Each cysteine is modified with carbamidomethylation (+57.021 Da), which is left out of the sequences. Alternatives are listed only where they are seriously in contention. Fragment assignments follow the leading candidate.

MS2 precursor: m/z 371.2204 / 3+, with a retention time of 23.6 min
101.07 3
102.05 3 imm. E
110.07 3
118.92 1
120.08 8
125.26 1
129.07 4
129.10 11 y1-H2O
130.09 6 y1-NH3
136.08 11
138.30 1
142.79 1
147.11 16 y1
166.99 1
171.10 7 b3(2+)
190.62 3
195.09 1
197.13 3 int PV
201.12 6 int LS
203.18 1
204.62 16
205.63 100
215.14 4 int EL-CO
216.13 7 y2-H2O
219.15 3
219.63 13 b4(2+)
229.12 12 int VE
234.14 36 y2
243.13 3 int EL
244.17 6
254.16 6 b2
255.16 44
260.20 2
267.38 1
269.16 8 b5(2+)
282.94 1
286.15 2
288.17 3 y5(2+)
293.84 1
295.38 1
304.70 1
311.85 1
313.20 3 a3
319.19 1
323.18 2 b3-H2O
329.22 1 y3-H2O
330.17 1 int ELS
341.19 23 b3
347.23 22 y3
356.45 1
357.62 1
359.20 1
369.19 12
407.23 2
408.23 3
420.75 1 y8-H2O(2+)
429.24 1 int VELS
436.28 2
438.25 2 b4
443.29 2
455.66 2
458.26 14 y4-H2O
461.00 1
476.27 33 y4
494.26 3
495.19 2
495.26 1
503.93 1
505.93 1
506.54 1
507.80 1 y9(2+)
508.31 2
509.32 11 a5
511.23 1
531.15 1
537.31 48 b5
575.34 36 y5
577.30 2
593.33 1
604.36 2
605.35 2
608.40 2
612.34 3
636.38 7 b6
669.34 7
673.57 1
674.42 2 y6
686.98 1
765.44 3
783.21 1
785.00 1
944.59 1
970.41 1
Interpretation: PRSPVVELSK (secure)
Mods: none
Elemental formula: C49H86N14O15
Error: -0.3 ppm
Backbone bonds with an ion: 9 of 9
From protein: Beta-adrenergic receptor kinase 1 (GRK2, P25098)
Precursor neutral mass: 1110.639 Da

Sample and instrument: The biological source of the sample is Homo sapiens. Proteolysis was carried out with trypsin. Fragmentation = HCD.